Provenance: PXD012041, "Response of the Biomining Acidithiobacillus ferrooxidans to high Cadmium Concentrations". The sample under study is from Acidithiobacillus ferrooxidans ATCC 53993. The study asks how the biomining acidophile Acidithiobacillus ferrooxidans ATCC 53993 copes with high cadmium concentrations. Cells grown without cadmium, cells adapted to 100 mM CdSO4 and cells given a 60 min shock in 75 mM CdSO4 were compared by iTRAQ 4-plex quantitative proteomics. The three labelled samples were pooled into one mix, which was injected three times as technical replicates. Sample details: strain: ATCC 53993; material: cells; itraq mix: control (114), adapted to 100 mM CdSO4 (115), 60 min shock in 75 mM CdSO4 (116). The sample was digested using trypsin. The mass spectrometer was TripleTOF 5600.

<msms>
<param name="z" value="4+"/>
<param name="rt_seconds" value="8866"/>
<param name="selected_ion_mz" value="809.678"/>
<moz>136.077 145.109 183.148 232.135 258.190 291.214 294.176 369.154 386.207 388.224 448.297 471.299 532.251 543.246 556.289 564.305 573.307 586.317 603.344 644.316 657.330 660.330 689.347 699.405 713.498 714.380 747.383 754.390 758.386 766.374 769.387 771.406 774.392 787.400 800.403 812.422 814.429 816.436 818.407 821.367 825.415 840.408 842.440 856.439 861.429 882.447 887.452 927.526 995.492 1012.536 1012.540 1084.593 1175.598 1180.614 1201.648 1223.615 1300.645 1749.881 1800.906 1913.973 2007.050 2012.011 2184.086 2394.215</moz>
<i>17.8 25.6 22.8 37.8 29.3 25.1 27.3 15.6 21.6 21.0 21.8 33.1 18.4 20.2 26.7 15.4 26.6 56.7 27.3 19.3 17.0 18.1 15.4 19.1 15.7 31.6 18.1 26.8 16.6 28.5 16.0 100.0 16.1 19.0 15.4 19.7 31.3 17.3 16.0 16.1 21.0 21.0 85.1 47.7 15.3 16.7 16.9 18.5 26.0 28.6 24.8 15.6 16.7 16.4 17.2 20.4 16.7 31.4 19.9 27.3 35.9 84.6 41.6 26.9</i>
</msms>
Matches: {"(+144.10)-IVNDQGAPITAPNAGGYLVIDRPWPGMLR": "probable, 90%"}
Modifications: an iTRAQ 4-plex tag on the N-terminus; Theoretical neutral mass: 3234.7094 Da; Explained intensity: 33%; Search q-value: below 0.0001; Taxon: Acidithiobacillus ferrooxidans; Precursor neutral mass: 3234.683 Da
Peak assignments: 771.406 b(6); 842.440 b(7); 2012.011 y(18); 856.439 y(7); 471.299 b(3); 714.380 b(5); 258.190 b(1); 556.289 y(5)-NH3; 573.307 y(5); 145.109 intact tag; 1012.540 y(8); 825.415 b(7)-NH3; 1223.615 y(10)-NH3